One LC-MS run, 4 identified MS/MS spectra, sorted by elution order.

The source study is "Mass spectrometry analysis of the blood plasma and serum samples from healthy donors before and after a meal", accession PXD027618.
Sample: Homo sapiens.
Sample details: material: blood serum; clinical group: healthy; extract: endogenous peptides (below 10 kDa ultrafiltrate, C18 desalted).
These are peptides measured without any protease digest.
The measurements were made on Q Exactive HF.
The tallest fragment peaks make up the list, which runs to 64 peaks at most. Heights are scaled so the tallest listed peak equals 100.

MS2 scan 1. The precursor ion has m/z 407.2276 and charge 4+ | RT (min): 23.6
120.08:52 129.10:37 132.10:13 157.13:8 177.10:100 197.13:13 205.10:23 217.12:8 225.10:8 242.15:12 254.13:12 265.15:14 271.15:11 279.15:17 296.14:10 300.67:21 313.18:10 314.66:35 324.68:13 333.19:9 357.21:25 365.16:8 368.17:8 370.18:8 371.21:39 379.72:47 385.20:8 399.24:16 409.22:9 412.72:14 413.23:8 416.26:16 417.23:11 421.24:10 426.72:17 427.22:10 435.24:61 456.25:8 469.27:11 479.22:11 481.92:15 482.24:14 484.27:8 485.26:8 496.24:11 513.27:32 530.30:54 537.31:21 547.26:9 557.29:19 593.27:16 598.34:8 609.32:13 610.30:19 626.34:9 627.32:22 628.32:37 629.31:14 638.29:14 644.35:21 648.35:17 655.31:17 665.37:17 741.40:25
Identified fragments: {"132.10": "y1", "416.26": "y3", "530.30": "y4", "644.35": "y5", "205.10": "b2", "333.19": "b3", "557.29": "b5", "279.15": "b5++", "628.32": "b6", "314.66": "b6++", "741.40": "b7", "371.21": "b7++", "435.24": "b8++", "456.25": "b12+++", "242.15": "y2-H2O", "399.24": "y3-NH3", "513.27": "y4-NH3", "627.32": "y5-NH3", "610.30": "b6-H2O", "426.72": "b8-NH3++", "177.10": "a2", "225.10": "internal-SH", "271.15": "internal-NR", "296.14": "internal-SHA", "385.20": "internal-NNR", "409.22": "internal-SHAL", "120.08": "F immonium"}
Call: GFKSHALQLNNRQI
Confidence: confident
Mods: none; Precursor mass error: +0.9 ppm; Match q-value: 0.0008; Order not shown by the fragments: G1-F2, S4-H5

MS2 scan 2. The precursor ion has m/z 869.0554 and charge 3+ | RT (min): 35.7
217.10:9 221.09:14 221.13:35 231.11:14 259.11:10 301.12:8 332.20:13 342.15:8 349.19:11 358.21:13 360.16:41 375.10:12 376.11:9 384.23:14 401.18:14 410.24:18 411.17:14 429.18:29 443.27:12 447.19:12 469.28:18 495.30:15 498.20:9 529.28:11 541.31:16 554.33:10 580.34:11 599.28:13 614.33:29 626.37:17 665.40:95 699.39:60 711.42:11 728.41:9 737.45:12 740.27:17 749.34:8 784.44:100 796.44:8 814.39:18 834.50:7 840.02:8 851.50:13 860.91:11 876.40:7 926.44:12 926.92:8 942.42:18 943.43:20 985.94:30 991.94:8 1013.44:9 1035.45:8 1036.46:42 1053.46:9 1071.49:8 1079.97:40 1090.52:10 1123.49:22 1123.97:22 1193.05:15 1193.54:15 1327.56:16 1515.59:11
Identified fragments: {"221.09": "y2", "349.19": "y3", "599.28": "y5", "1090.52": "y9", "860.91": "y15++", "942.42": "y16++", "985.94": "y17++", "1036.46": "y18++", "1079.97": "y19++", "1123.49": "y20++", "259.11": "b2", "360.16": "b3", "447.19": "b4", "1327.56": "b12", "1515.59": "b14", "1193.05": "b21++", "926.44": "y8-NH3", "1071.49": "y19-NH3++", "342.15": "b3-H2O", "429.18": "b4-H2O", "231.11": "a2"}
Call: [-17.0265]-QFTSSTSYNRGDSTFESKSYKMA
Confidence: confident
Mods: cyclisation to pyroglutamate on the N-terminus; Precursor mass error: +0.2 ppm; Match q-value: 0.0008; Order not shown by the fragments: Q1-F2, N9-D12, S13-T14, F15-K18, S19-Y20, M22-A23

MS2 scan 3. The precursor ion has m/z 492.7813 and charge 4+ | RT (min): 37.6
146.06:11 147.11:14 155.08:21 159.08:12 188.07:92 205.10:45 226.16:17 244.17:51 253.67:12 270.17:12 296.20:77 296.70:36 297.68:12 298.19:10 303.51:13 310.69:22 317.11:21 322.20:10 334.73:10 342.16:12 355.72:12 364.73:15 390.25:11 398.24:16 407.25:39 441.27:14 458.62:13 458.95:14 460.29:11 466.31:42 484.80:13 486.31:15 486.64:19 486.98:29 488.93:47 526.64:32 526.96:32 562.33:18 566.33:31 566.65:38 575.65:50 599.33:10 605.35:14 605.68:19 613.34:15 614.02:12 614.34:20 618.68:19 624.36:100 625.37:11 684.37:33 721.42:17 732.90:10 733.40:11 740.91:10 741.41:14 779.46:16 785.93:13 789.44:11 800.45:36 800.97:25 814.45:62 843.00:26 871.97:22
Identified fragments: {"147.11": "y1", "244.17": "y2", "843.00": "y14++", "562.33": "y14+++", "605.35": "y15+++", "624.36": "y16+++", "155.08": "b2", "732.90": "b13++", "488.93": "b13+++", "789.44": "b14++", "526.64": "b14+++", "575.65": "b15+++", "226.16": "y2-H2O", "486.31": "y4-H2O", "605.68": "y15+++ M+1", "733.40": "b13++ M+1"}
Call: PGESNKIPRLRTDLFPK
Confidence: fairly confident
Mods: none; Precursor mass error: +0.4 ppm; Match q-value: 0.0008; Order not shown by the fragments: S4-D13

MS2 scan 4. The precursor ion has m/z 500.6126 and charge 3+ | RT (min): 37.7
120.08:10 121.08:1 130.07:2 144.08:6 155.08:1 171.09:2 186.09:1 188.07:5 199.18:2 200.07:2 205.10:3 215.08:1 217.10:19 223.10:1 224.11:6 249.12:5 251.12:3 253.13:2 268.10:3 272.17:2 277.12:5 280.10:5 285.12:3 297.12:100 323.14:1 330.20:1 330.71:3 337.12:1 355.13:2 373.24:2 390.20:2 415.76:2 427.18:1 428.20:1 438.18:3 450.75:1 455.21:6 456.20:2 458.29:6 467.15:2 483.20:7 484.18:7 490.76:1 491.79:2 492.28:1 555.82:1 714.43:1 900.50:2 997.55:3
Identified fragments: {"272.17": "y2", "714.43": "y6", "900.50": "y8", "450.75": "y8++", "997.55": "y9", "555.82": "y10++", "277.12": "b2", "390.20": "b3", "490.76": "y9-NH3++", "249.12": "a2", "120.08": "F immonium", "121.08": "F immonium M+1"}
Call: FELLPGESNKIPR
Confidence: fairly confident
Mods: none; Precursor mass error: +1.1 ppm; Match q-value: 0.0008; Order not shown by the fragments: F1-E2, G6-E7, S8-I11, P12-R13